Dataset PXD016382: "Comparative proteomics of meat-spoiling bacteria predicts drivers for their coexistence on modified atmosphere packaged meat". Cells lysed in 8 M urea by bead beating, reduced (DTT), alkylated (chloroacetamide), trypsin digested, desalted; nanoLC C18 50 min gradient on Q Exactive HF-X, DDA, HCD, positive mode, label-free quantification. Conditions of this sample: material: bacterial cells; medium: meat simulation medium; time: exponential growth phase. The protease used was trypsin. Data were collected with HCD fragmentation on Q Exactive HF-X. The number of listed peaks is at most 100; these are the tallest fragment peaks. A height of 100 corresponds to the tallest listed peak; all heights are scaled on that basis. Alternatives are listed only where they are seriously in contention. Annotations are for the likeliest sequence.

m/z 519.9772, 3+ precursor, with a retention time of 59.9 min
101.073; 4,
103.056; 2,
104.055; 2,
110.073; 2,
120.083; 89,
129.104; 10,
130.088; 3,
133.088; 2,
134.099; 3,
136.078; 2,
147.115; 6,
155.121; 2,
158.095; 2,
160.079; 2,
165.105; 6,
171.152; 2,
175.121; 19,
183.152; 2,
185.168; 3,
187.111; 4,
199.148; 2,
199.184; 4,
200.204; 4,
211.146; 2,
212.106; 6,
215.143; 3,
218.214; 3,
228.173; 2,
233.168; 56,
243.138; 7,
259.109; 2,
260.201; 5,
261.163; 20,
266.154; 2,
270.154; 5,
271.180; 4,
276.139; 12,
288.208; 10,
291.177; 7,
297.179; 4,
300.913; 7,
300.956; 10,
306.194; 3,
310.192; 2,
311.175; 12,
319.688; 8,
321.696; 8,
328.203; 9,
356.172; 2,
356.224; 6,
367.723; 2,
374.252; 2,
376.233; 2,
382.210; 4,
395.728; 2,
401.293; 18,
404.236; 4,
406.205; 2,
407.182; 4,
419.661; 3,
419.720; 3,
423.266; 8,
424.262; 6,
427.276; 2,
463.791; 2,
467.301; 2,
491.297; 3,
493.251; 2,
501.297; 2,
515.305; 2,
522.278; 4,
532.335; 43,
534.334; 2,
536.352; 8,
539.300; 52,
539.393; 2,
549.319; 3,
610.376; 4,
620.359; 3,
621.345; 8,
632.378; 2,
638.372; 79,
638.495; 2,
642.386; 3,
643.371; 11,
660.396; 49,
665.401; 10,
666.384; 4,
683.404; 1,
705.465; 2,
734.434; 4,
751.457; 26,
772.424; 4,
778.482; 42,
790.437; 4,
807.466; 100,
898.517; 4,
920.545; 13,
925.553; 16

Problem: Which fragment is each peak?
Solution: imm. Q = 101.073, imm. M = 104.055, imm. F = 120.083, y1-17 = 158.095, y1 = 175.121, internal-PN = 212.106, internal-LF-28 = 233.168, internal-LF = 261.163, b5^2 = 270.154, y2-17 = 271.180, internal-FQ = 276.139, y2 = 288.208, b3-18 = 310.192, b3-17 = 311.175, b6^2 = 319.688, b3 = 328.203, b7-17^2 = 367.723, b7^2 = 376.233, y3 = 401.293, y6^2 = 404.236, internal-FQM = 407.182, internal-PNVL = 424.262, y4-17 = 515.305, b5-17 = 522.278, y4 = 532.335, b5 = 539.300, a6 = 610.376, b6-18 = 620.359, b6-17 = 621.345, b6 = 638.372, y5-17 = 643.371, y5 = 660.396, b12-18^2 = 683.404, b7-17 = 734.434, b7 = 751.457, y6-17 = 790.437, y6 = 807.466, y7 = 920.545

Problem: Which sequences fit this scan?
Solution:
* KQAPNVLFQMLLR [firm, 99%]

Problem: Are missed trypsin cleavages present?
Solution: 1 altogether: after K1.

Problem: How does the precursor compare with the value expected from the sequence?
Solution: The m/z calculates to 519.9693, so the error is +15.2 ppm.